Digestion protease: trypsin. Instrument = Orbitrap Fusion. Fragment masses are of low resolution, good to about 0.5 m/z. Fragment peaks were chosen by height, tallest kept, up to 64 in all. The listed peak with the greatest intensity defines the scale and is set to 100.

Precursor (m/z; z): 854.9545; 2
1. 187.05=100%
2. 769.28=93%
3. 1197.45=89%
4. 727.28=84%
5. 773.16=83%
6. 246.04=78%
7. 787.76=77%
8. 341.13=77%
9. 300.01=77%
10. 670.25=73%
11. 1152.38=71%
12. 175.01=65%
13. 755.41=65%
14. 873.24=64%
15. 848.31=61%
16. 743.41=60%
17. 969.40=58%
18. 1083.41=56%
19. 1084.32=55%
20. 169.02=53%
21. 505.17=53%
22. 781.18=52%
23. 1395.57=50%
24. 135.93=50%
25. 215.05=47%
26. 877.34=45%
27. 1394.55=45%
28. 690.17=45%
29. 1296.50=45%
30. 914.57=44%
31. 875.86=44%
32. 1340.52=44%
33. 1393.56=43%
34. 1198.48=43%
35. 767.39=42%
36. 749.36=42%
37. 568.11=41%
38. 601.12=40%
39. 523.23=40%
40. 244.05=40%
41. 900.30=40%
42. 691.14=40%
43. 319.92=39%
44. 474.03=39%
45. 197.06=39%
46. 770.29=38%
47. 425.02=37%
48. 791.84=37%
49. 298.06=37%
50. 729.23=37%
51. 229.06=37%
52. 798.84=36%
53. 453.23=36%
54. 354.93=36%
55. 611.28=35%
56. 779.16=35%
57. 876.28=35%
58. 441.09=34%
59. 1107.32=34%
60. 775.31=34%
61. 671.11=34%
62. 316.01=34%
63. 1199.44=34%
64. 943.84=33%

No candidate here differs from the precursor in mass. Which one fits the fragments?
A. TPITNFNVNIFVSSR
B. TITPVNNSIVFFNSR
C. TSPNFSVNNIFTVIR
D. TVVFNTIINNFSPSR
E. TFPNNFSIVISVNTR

B; TITPVNNSIVFFNSR. Ion types: b and y; matched: 3 for A, 11 for B, 1 for C, 3 for D and 2 for E.

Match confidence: firm, 99%
What each peak is: y1 = 175.01, a2 = 187.05, b2-H2O = 197.06, b2 = 215.05, b3-H2O = 298.06, b3 = 316.01, y4 = 523.23, y5 = 670.25, y5+i = 671.11, y6 = 769.28, y6+i = 770.29, y8 = 969.40, y9 = 1083.41, y10 = 1197.45, y10+i = 1198.48, y11 = 1296.50, y12 = 1393.56, y12+i = 1394.55